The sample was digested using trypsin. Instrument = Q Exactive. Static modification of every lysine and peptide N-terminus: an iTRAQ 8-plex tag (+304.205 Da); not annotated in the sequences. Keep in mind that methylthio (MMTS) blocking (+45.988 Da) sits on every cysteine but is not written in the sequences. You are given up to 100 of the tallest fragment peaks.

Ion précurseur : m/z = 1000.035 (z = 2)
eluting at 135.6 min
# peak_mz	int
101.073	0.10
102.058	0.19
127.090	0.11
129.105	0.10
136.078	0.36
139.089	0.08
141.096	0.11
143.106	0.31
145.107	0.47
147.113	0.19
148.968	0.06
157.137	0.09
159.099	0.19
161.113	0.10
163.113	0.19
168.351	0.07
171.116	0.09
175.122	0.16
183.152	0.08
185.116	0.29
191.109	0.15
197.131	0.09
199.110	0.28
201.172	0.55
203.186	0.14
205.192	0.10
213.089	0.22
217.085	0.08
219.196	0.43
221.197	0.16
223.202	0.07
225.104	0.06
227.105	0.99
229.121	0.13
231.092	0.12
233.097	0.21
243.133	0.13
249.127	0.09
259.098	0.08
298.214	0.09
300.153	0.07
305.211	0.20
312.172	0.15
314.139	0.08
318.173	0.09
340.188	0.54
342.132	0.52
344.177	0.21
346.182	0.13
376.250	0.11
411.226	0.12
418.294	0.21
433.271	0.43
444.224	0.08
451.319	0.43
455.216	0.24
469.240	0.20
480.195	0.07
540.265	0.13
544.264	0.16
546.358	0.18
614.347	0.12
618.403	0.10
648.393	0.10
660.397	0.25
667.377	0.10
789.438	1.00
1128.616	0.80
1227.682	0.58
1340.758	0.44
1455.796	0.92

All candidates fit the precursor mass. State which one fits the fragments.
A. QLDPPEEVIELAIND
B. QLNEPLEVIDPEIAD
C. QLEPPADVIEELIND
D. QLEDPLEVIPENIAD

Option B, QLNEPLEVIDPEIAD.

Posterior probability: 0.99
Ions assigned:
| m/z | ion |
|---|---|
| 544.264 | y(5)+ |
| 433.271 | b(1)+ |
| 546.358 | b(2)+ |
| 660.397 | b(3)+ |
| 789.438 | b(4)+ |
| 1128.616 | b(7)+ |
| 1227.682 | b(8)+ |
| 1340.758 | b(9)+ |
| 1455.796 | b(10)+ |
| 300.153 | y(3)-H2O+ |
| 340.188 | EPL internal |
| 342.132 | DPE internal |
| 455.216 | IDPE internal |
| 305.211 | intact tag |